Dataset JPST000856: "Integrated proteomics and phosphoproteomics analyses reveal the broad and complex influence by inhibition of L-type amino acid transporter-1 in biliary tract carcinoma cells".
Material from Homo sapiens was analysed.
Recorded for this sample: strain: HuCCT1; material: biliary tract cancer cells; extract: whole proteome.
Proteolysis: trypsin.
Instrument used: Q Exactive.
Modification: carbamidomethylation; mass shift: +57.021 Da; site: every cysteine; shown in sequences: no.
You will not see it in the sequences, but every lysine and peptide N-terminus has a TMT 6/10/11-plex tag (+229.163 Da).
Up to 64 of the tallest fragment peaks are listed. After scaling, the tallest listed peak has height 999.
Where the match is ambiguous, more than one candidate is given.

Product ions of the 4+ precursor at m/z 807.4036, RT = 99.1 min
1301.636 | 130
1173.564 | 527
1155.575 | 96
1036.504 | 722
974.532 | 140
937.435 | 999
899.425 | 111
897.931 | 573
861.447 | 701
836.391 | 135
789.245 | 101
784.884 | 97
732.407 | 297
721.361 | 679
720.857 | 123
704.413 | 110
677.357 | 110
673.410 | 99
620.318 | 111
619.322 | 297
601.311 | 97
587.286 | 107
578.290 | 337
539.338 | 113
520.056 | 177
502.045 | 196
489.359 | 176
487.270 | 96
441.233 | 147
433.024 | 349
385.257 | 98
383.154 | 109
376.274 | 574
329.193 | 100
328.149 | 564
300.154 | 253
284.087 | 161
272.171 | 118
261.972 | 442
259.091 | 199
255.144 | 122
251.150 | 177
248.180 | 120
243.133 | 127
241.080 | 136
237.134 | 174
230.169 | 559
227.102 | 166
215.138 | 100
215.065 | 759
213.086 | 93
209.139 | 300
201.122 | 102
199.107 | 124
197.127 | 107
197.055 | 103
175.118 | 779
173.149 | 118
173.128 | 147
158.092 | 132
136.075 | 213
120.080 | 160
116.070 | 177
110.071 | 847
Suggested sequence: NTSSLELEESLPEQPETGRQEEELPR
Estimated probability: 0.90
Lower-ranked matches: -
PTMs: only the fixed ones
Chemical formula: C132[13C]4H221N36[15N]O53
Monoisotopic mass: 3225.5840 Da
Precursor mass error: +0.4 ppm
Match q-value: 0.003
Protein match: Rab11 family-interacting protein 1 (RAB11FIP1, Q6WKZ4)
Protein positions: 683-708
Stretches of unproven order: N1-S4, E8-L11, P12-E13, P15-E23
What each peak is:
1301.636 | 130 (b10-H2O)
1173.564 | 527 (unknown)
1155.575 | 96 (b19-NH3++)
1036.504 | 722 (unknown)
974.532 | 140 (b7)
937.435 | 999 (unknown)
899.425 | 111 (unknown)
897.931 | 573 (y15++)
861.447 | 701 (b6)
836.391 | 135 (unknown)
789.245 | 101 (unknown)
784.884 | 97 (y13++)
732.407 | 297 (b5)
721.361 | 679 (unknown)
720.857 | 123 (y12++)
704.413 | 110 (a5)
677.357 | 110 (unknown)
673.410 | 99 (unknown)
620.318 | 111 (unknown)
619.322 | 297 (b4)
601.311 | 97 (b4-H2O)
587.286 | 107 (unknown)
578.290 | 337 (unknown)
539.338 | 113 (unknown)
520.056 | 177 (unknown)
502.045 | 196 (unknown)
489.359 | 176 (unknown)
487.270 | 96 (unknown)
441.233 | 147 (unknown)
433.024 | 349 (unknown)
385.257 | 98 (y3)
383.154 | 109 (unknown)
376.274 | 574 (unknown)
329.193 | 100 (unknown)
328.149 | 564 (internal-PET)
300.154 | 253 (unknown)
284.087 | 161 (unknown)
272.171 | 118 (y2)
261.972 | 442 (unknown)
259.091 | 199 (unknown)
255.144 | 122 (y2-NH3)
251.150 | 177 (unknown)
248.180 | 120 (unknown)
243.133 | 127 (unknown)
241.080 | 136 (unknown)
237.134 | 174 (unknown)
230.169 | 559 (intact tag)
227.102 | 166 (unknown)
215.138 | 100 (unknown)
215.065 | 759 (unknown)
213.086 | 93 (unknown)
209.139 | 300 (unknown)
201.122 | 102 (unknown)
199.107 | 124 (unknown)
197.127 | 107 (unknown)
197.055 | 103 (unknown)
175.118 | 779 (y1)
173.149 | 118 (unknown)
173.128 | 147 (unknown)
158.092 | 132 (y1-NH3)
136.075 | 213 (unknown)
120.080 | 160 (unknown)
116.070 | 177 (unknown)
110.071 | 847 (unknown)